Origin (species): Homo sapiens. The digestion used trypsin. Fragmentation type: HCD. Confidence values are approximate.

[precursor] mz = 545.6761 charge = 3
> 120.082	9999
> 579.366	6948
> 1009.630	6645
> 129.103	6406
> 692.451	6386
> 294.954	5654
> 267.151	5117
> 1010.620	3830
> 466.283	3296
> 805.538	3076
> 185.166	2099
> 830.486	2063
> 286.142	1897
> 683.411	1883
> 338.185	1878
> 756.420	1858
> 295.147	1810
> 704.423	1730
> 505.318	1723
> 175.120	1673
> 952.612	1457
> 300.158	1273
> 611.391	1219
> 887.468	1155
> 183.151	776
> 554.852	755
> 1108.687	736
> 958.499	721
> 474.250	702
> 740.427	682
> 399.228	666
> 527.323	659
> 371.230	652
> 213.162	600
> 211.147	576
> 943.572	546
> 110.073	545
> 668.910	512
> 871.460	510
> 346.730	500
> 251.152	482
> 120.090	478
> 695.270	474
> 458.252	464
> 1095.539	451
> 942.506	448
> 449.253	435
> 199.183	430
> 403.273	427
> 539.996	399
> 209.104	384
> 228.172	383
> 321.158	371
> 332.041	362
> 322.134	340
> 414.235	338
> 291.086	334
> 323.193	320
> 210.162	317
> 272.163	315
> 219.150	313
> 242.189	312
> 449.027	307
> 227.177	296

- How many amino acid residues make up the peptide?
  Its length is 14 residues.

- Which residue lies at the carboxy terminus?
  Residue: arginine (R).

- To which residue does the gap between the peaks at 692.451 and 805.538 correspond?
  The interval measures 113.087 and matches leucine or isoleucine (L/I), residue mass 113.084.

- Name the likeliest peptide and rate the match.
  * KVADLVGFLLLKYR - 0.99

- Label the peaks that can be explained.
  175.120: y1
338.185: y2
466.283: y3
579.366: y4
692.451: y5
346.730: y5 2+
805.538: y6
403.273: y6 2+
952.612: y7
1009.630: y8
505.318: y8 2+
1108.687: y9
554.852: y9 2+
611.391: y10 2+
668.910: y11 2+
704.423: y12 2+
228.172: b2
414.235: b4
527.323: b5
683.411: b7
830.486: b8
943.572: b9
321.158: y2-NH3
449.253: y3-NH3
210.162: b2-H2O
211.147: b2-NH3
539.996: precursor-NH3 3+
185.166: int. LV-CO
199.183: int. LL-CO
213.162: int. LV
227.177: int. LL
242.189: int. LK
286.142: int. VAD
300.158: int. ADL
399.228: int. VADL
120.082: imm F

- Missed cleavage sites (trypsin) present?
  n = 2; after K1 and K12.

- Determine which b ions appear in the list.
  b2, b4, b5, b7, b8 and b9.

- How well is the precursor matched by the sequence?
  The computed m/z is 545.6713; the error is therefore +8.9 ppm.

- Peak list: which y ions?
  y1, y2, y3, y4, y5, y6, y7, y8, y9, y10, y11 and y12.